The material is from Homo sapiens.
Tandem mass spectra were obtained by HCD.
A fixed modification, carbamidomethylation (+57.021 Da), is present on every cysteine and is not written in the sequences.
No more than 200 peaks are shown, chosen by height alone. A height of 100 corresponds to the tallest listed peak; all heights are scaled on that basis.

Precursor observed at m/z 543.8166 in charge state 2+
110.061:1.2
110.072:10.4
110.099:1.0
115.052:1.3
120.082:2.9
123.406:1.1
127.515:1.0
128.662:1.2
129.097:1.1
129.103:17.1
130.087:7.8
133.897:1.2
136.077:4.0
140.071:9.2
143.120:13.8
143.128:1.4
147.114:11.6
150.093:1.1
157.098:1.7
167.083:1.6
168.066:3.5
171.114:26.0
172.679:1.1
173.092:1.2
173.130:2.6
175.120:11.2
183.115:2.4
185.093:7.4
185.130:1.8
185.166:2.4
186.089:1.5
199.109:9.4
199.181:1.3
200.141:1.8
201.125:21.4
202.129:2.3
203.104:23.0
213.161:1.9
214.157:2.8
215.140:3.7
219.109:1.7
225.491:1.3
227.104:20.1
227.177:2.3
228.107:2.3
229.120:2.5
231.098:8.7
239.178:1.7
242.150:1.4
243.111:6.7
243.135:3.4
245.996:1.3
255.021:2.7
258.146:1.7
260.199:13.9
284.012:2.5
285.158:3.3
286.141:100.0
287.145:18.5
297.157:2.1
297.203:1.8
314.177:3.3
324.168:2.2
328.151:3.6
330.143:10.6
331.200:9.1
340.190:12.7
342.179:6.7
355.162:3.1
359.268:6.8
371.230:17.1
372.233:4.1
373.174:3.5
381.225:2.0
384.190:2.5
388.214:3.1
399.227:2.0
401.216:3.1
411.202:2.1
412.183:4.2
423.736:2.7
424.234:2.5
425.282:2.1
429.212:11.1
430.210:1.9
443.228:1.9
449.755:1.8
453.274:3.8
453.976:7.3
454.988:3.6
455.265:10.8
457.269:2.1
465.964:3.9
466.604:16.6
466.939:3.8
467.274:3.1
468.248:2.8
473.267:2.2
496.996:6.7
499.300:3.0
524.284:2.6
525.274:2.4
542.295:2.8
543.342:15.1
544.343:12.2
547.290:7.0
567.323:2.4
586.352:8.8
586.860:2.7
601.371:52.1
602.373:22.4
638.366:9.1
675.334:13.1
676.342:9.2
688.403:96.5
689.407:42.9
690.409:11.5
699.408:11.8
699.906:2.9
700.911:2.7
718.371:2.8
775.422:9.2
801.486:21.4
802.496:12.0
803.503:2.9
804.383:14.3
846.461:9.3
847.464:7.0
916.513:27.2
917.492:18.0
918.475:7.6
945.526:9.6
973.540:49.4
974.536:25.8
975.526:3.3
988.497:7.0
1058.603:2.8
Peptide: LGDLSGGQVLK
Probability correct: 99%
Calculated mass: 1085.6081 Da | Cleavages seen: 8 of 10 | Protein's organism: Homo sapiens | Precursor neutral mass: 1085.619 Da | Residues the ladder does not order: G6-Q8
Annotated peaks:
147.11: y1
260.20: y2
359.27: y3
601.37: y6
688.40: y7
801.49: y8
916.51: y9
973.54: y10
171.11: b2
286.14: b3
399.23: b4
129.10: y1-H2O
130.09: y1-NH3
449.76: y9-H2O^2
468.25: b5-H2O
525.27: b6-H2O
143.12: a2
258.15: a3
371.23: a4
115.05: internal-GG
173.13: internal-LS-CO
183.12: internal-LS-H2O
185.17: internal-VL-CO
186.09: internal-GQ
201.13: internal-LS
213.16: internal-VL
229.12: internal-DL
243.11: internal-GGQ
285.16: internal-GQV
330.14: internal-SGGQ
342.18: internal-GGQV
373.17: internal-GDLS
202.13: internal-LS+i
287.15: b3+i
372.23: a4+i
602.37: y6+i
689.41: y7+i
690.41: y7+2i
802.50: y8+i
803.50: y8+2i
974.54: y10+i